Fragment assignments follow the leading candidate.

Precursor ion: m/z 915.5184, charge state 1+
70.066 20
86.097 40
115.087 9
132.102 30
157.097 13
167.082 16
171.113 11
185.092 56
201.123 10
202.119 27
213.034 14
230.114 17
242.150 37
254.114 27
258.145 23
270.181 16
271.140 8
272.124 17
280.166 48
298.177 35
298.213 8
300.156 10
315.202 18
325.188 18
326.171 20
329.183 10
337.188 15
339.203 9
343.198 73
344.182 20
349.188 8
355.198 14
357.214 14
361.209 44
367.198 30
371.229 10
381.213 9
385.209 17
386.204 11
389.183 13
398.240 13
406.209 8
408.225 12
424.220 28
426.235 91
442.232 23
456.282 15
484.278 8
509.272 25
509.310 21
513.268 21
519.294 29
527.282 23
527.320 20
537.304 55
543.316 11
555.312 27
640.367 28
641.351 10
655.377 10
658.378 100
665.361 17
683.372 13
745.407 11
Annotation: {"132.102": "y1", "361.209": "y3", "658.378": "y6", "745.407": "y7", "171.113": "b2", "258.145": "b3", "355.198": "b4", "442.232": "b5", "555.312": "b6", "683.372": "b7", "343.198": "y3-H2O", "456.282": "y4-H2O", "543.316": "y5-H2O", "640.367": "y6-H2O", "641.351": "y6-NH3", "337.188": "b4-H2O", "424.220": "b5-H2O", "537.304": "b6-H2O", "665.361": "b7-H2O", "527.320": "a6", "655.377": "a7", "254.114": "internal-SPS-H2O", "272.124": "internal-SPS", "280.166": "internal-LSP-H2O", "298.177": "internal-LSP", "329.183": "internal-SIQ", "385.209": "internal-LSPS", "426.235": "internal-PSIQ", "527.282": "internal-PSIQT", "70.066": "Imm-P", "86.097": "Imm-L/I"}
Ranking:
#1 GLSPSIQTL (high, 99%)
PTMs: none | Theoretical neutral mass: 914.5073 Da | Error: +4.2 ppm | Bonds covered: 7 of 8 | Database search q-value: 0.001 | Taxon: Homo sapiens | Neutral mass: 914.511 Da | Order taken from the database: G1-L2

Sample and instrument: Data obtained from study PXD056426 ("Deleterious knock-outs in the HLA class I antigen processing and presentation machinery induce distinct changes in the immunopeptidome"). The biological source of the sample is Homo sapiens. Sample conditions: strain: HAP1; material: cultured cells; extract: HLA class I immunopeptides (W6/32 immunoprecipitation). The samples were not digested with a protease. Spectra were acquired by HCD fragmentation; the instrument was Q Exactive HF.